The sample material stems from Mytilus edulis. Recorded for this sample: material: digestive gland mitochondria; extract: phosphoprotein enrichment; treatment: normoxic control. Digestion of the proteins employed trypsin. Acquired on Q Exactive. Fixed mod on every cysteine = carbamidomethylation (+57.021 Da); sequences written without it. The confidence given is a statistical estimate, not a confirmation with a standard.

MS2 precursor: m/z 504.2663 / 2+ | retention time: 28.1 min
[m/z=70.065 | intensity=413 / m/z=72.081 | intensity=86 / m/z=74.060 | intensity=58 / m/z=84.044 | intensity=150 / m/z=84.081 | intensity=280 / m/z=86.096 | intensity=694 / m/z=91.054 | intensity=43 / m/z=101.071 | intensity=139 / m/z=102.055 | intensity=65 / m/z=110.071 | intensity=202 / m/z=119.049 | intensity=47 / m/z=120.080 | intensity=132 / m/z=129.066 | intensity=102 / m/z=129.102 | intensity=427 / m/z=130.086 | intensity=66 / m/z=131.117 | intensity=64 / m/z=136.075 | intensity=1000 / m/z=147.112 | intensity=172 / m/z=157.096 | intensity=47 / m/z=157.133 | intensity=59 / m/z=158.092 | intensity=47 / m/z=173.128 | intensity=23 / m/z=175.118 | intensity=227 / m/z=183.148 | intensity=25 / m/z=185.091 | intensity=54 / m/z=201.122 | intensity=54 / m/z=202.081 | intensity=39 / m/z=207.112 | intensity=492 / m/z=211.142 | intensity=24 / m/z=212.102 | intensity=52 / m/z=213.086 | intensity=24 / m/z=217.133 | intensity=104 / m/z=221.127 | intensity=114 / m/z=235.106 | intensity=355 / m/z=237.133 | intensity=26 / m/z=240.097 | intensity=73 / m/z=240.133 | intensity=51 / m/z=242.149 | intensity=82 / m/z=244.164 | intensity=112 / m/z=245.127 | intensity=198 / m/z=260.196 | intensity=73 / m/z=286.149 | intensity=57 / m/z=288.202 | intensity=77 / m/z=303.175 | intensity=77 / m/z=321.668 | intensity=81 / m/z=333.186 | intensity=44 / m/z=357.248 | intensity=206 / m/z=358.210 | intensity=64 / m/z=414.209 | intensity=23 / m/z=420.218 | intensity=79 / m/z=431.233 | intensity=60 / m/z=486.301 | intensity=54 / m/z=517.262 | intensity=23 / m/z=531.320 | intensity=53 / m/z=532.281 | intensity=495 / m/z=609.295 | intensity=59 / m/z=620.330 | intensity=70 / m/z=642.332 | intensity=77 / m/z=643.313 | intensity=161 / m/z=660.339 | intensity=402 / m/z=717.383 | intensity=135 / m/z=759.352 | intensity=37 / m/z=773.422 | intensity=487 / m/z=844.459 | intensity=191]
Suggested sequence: YALQTQQR (0.99)
Chemical formula: C43H70N14O14; Monoisotopic mass: 1006.5196 Da; Intensity explained: 56%; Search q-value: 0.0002; Measured neutral mass: 1006.518 Da
Fragment assignments: {"74.060": "imm. T", "84.044": "imm. Q-NH3", "86.096": "imm. L/I", "101.071": "imm. Q", "136.075": "imm. Y", "158.092": "y1-NH3+", "175.118": "y1+", "207.112": "a2+", "235.106": "b2+", "242.149": "int(LQ)", "286.149": "y2-NH3+", "303.175": "y2+", "321.668": "y5-H2O++", "414.209": "y3-NH3+", "431.233": "y3+", "532.281": "y4+", "642.332": "y5-H2O+", "643.313": "y5-NH3+", "660.339": "y5+", "773.422": "y6+", "844.459": "y7+"}